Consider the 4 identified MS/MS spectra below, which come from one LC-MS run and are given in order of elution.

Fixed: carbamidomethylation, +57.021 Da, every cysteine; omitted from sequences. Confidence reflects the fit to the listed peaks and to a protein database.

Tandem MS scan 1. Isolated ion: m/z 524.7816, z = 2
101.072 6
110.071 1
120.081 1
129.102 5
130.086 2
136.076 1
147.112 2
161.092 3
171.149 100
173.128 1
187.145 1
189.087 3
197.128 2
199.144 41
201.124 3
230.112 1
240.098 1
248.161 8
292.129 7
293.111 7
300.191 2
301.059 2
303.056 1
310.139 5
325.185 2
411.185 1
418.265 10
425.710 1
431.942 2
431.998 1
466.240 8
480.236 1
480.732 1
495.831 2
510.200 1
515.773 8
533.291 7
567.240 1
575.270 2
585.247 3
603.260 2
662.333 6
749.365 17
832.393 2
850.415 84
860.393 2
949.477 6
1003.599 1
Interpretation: VVTSEDGITK, almost certain, 99%
Protein match: Enoyl-CoA delta isomerase 2 (ECI2, O75521); Order not shown by the fragments: G7-I8
Annotated peaks: 147.112 [y1+] | 248.161 [y2+] | 418.265 [y4+] | 533.291 [y5+] | 662.333 [y6+] | 749.365 [y7+] | 850.415 [y8+] | 425.710 [y8++] | 949.477 [y9+] | 199.144 [b2+] | 300.191 [b3+] | 129.102 [y1-H2O+] | 130.086 [y1-NH3+] | 466.240 [y9-H2O++] | 171.149 [a2+] | 515.773 [p-H2O++] | 161.092 [internal-TS-CO] | 173.128 [internal-VT-CO] | 189.087 [internal-TS] | 201.124 [internal-VT]

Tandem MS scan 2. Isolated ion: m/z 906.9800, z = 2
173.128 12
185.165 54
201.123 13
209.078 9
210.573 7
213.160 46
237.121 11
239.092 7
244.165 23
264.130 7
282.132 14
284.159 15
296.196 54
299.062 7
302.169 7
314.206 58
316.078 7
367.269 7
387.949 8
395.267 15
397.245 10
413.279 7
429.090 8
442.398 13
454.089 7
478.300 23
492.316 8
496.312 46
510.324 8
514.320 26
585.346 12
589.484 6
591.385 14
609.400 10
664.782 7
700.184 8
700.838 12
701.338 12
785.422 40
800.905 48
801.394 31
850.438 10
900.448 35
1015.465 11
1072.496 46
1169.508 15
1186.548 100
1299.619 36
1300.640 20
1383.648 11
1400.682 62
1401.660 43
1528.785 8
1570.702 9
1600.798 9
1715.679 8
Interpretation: IVTVTINGDDAENARPK, almost certain, 99%
Protein match: ADP-sugar pyrophosphatase (NUDT5, Q9UKK9); Order not shown by the fragments: A11-E12, N13-R15, P16-K17
Annotated peaks: 244.165 [y2+] | 585.346 [y5+] | 785.422 [y7+] | 900.448 [y8+] | 1015.465 [y9+] | 1072.496 [y10+] | 1186.548 [y11+] | 1299.619 [y12+] | 1400.682 [y13+] | 700.838 [y13++] | 1600.798 [y15+] | 800.905 [y15++] | 850.438 [y16++] | 213.160 [b2+] | 314.206 [b3+] | 413.279 [b4+] | 514.320 [b5+] | 1169.508 [y11-NH3+] | 1383.648 [y13-NH3+] | 296.196 [b3-H2O+] | 395.267 [b4-H2O+] | 496.312 [b5-H2O+] | 609.400 [b6-H2O+] | 185.165 [a2+] | 173.128 [internal-VT-CO] | 201.123 [internal-VT] | 284.159 [internal-TVT-H2O] | 302.169 [internal-TVT] | 701.338 [y13++ isotope]

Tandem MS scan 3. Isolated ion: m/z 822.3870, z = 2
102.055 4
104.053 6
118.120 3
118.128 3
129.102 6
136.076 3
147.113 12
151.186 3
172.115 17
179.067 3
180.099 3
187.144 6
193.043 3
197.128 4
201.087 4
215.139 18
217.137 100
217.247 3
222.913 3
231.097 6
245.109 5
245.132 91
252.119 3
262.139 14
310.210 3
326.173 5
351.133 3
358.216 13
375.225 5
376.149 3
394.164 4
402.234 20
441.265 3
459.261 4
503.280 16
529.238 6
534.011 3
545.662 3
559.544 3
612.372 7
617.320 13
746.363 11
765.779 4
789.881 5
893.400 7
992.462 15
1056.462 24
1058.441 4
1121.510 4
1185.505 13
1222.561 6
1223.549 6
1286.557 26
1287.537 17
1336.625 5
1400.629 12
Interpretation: MIITEYM[+15.9949]ENGALDK, almost certain, 99%
Protein match: Ephrin type-A receptor 2 (EPHA2, P29317); Order not shown by the fragments: M1-I2, G10-A11
Annotated peaks: 147.113 [y1+] | 262.139 [y2+] | 375.225 [y3+] | 503.280 [y5+] | 617.320 [y6+] | 746.363 [y7+] | 893.400 [y8+] | 1056.462 [y9+] | 1185.505 [y10+] | 1286.557 [y11+] | 245.132 [b2+] | 358.216 [b3+] | 459.261 [b4+] | 129.102 [y1-H2O+] | 245.109 [y2-NH3+] | 992.462 [y9-CH4SO+] | 1121.510 [y10-CH4SO+] | 1222.561 [y11-CH4SO+] | 217.137 [a2+] | 187.144 [internal-IT-CO] | 197.128 [internal-IT-H2O] | 215.139 [internal-IT] | 231.097 [internal-TE] | 102.055 [immonium E] | 104.053 [immonium M] | 136.076 [immonium Y]

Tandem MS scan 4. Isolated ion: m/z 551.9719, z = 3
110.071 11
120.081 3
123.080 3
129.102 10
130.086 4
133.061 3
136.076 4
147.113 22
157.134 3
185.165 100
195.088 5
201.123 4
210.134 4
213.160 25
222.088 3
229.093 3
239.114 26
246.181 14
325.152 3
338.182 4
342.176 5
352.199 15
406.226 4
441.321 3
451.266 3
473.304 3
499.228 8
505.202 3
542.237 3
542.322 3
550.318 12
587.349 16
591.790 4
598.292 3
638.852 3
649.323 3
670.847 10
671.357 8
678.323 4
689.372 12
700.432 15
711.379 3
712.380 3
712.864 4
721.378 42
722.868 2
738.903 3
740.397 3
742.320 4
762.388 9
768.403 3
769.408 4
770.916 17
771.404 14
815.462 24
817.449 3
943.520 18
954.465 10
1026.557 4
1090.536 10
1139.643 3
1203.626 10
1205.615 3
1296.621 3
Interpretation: LVTHLM[+15.9949]GADLNNIVK, almost certain, 99%
Protein match: Mitogen-activated protein kinase 14 (MAPK14, Q16539); Order not shown by the fragments: N12-I13
Annotated peaks: 147.113 [y1+] | 246.181 [y2+] | 473.304 [y4+] | 587.349 [y5+] | 700.432 [y6+] | 815.462 [y7+] | 943.520 [y9+] | 1090.536 [y10+] | 1203.626 [y11+] | 670.847 [y12++] | 721.378 [y13++] | 770.916 [y14++] | 213.160 [b2+] | 451.266 [b4+] | 711.379 [b6+] | 768.403 [b7+] | 954.465 [b9+] | 129.102 [y1-H2O+] | 130.086 [y1-NH3+] | 1026.557 [y10-CH4SO+] | 1139.643 [y11-CH4SO+] | 638.852 [y12-CH4SO++] | 689.372 [y13-CH4SO++] | 712.380 [y13-H2O++] | 712.864 [y13-NH3++] | 762.388 [y14-NH3++] | 185.165 [a2+] | 201.123 [internal-VT] | 229.093 [internal-NN] | 239.114 [internal-TH] | 338.182 [internal-VTH] | 342.176 [internal-LNN] | 352.199 [internal-THL] | 499.228 [internal-THLM[+15.9949]] | 110.071 [immonium H]

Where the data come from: Species: Homo sapiens. The fragmentation method was HCD.